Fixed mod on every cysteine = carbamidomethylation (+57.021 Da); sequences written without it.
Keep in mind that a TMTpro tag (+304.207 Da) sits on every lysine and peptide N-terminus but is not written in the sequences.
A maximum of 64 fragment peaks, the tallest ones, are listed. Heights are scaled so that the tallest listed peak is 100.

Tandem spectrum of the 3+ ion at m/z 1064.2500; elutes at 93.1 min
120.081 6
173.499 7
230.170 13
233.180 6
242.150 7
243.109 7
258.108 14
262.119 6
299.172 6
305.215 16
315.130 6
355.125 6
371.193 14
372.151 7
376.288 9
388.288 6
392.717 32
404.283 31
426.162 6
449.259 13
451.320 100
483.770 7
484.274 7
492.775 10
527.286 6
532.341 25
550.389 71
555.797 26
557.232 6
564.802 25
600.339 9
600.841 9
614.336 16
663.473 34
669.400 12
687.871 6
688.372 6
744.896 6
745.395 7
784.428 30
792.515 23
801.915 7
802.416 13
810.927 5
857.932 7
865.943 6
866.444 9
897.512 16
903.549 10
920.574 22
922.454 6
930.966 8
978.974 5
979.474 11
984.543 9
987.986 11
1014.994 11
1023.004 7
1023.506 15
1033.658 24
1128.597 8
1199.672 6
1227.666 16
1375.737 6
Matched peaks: 120.08 is immonium F, 242.15 is int. IQ, 243.11 is int. NQ, 258.11 is int. QE, 262.12 is int. FN, 299.17 is int. NAI, 305.22 is cleaved tag, 315.13 is int. ENA, 371.19 is int. IQE, 372.15 is int. NQE, 376.29 is a1, 392.72 is b4 2+, 404.28 is b1, 449.26 is b5 2+, 451.32 is y1, 483.77 is b6-H2O 2+, 484.27 is int. IIQE, 492.78 is b6 2+, 527.29 is b7-H2O 2+, 532.34 is b2, 550.39 is y2, 555.80 is b8-H2O 2+, 564.80 is b8 2+, 614.34 is b9 2+, 663.47 is y3, 669.40 is b3, 687.87 is b10 2+, 688.37 is b10 2+ 13C, 744.90 is b11 2+, 745.40 is b11 2+ 13C, 784.43 is b4, 792.52 is y4, 801.92 is b12 2+, 802.42 is b12 2+ 13C, 865.94 is b13 2+, 866.44 is b13 2+ 13C, 897.51 is b5, 903.55 is y5-NH3, 920.57 is y5, 978.97 is b15-NH3 2+, 979.47 is b15-NH3 2+ 13C, 984.54 is b6, 1023.00 is b16 2+, 1023.51 is b16 2+ 13C, 1033.66 is y6, 1128.60 is b8, 1199.67 is a9, 1227.67 is b9
Call: VQHDLSSGVFNNQENAIIQEIVK, very high
PTMs: only the fixed ones
Formula: C128[13C]14H230N34[15N]4O44
Monoisotopic mass: 3189.7279 Da
Precursor mass error: +0.1 ppm
Protein: Potassium/sodium hyperpolarization-activated cyclic nucleotide-gated channel 2 (Hcn2, Q9JKA9)
Residues: 647-669

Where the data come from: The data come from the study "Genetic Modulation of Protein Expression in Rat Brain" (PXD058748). Species: Rattus norvegicus. The sample: material: whole brain. Enzyme used for proteolysis: trypsin. Acquisition: HCD on Orbitrap Fusion.